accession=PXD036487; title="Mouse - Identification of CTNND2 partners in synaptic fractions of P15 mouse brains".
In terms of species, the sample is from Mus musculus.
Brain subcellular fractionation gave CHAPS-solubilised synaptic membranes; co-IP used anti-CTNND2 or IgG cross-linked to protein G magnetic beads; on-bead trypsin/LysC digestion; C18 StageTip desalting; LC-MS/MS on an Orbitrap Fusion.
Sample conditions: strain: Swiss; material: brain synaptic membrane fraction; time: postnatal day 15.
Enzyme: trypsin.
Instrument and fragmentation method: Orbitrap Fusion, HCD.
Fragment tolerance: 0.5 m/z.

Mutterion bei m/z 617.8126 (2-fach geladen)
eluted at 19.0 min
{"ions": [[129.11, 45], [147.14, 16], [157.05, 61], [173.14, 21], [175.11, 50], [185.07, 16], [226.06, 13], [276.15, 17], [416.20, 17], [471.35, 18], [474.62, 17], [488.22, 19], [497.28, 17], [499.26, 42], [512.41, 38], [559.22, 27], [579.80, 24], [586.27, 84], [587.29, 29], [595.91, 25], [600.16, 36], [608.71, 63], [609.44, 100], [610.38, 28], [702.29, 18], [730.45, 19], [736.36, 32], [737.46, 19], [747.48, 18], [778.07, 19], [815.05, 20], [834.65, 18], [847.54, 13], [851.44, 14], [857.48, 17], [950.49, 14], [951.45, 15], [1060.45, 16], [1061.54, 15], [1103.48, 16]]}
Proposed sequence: QRVDFTPSER
Chance of being right: 99%
PTMs: none | Molecular formula: C52H83N17O18 | Protein: Vacuolar protein sorting-associated protein 18 homolog (Vps18, Q8R307) | Species: Mus musculus
Fragment assignments: {"y1-H2O": 157.05, "y1": 175.11, "y4": 488.22, "b4": 499.26, "p-H2O^2": 608.71, "y6": 736.36, "y6 isotope": 737.46, "b6": 747.48, "y7": 851.44, "y8": 950.49, "b9": 1060.45}